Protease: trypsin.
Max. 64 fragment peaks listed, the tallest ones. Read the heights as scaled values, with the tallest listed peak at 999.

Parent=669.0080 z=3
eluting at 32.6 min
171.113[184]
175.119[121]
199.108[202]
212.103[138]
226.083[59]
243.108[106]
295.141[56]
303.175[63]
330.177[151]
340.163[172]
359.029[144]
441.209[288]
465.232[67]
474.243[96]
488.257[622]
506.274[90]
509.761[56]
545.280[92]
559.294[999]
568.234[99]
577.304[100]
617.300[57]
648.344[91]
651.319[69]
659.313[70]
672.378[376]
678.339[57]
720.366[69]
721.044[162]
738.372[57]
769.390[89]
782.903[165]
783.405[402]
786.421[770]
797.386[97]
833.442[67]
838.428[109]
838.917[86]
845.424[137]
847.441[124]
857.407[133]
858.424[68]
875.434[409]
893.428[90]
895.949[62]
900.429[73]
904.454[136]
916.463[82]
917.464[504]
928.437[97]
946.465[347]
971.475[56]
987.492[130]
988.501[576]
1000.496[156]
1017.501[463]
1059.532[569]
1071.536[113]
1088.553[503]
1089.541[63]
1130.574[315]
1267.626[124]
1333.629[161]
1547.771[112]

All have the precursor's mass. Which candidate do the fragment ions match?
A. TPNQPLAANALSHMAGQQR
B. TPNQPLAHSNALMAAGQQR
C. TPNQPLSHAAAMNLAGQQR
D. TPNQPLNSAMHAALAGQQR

(C)
Matched fragment ions of the b and y series: 7 for A, 9 for B, 20 for C and 10 for D.

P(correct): 99%
Marked peaks: 171.113 (a2), 175.119 (y1), 199.108 (b2), 212.103 (int PN), 243.108 (int NQ), 295.141 (b3-H2O), 303.175 (y2), 340.163 (int PNQ), 441.209 (b4), 465.232 (b9-NH3(2+)), 488.257 (y4), 506.274 (int PLSHA), 559.294 (y5), 672.378 (y6), 720.366 (b7-H2O), 738.372 (b7), 769.390 (y7-NH3), 782.903 (y15(2+)), 786.421 (y7), 838.428 (y16-NH3(2+)), 847.441 (a8), 875.434 (b8), 900.429 (y8-NH3), 917.464 (y8), 946.465 (b9), 971.475 (y9-NH3), 988.501 (y9), 1000.496 (b10-NH3), 1017.501 (b10), 1059.532 (y10), 1088.553 (b11), 1130.574 (y11), 1267.626 (y12), 1333.629 (b13), 1547.771 (y15-NH3)